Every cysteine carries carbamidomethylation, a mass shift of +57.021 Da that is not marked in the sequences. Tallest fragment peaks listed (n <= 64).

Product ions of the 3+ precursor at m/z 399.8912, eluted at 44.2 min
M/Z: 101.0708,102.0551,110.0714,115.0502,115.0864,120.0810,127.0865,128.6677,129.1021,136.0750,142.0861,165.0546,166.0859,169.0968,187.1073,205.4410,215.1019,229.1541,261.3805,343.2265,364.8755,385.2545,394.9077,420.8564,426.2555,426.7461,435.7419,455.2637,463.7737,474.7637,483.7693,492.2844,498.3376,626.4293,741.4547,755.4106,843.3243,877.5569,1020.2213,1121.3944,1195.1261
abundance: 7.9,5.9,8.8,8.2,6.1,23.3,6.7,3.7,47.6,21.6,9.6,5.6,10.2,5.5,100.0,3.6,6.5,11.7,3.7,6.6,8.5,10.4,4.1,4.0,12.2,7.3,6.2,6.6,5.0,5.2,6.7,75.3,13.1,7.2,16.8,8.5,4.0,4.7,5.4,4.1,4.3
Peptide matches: {"DVGGQDKIRPL": "99%"}
Mass error: +0.4 ppm
Intensity explained: 56%
Bonds covered: 7 of 10
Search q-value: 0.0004
Neutral mass: 1196.652 Da
Order not shown by the fragments: D1-V2, G4-Q5, P10-L11
Peaks accounted for:
| m/z | ion |
|---|---|
| 229.15 | y2 |
| 385.25 | y3 |
| 498.34 | y4 |
| 626.43 | y5 |
| 741.45 | y6 |
| 463.77 | y8²⁺ |
| 492.28 | y9²⁺ |
| 215.10 | b2 |
| 426.26 | y7-H2O²⁺ |
| 426.75 | y7-NH3²⁺ |
| 455.26 | y8-NH3²⁺ |
| 483.77 | y9-NH3²⁺ |
| 187.11 | a2 |
| 115.05 | internal GG |
| 101.07 | imm. Q |

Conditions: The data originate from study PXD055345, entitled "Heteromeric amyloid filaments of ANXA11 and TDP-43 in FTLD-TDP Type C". Organism: Homo sapiens. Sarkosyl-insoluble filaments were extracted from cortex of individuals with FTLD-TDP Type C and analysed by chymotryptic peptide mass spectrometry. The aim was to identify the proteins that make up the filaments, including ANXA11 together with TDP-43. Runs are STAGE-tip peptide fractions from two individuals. Conditions of this sample: material: prefrontal cortex, sarkosyl-insoluble filament extract; clinical group: FTLD-TDP type C; extract: sarkosyl-insoluble, chymotrypsin digest; fraction: 5. Proteolysis: chymotrypsin. Spectra from Q Exactive Plus, fragmentation method HCD.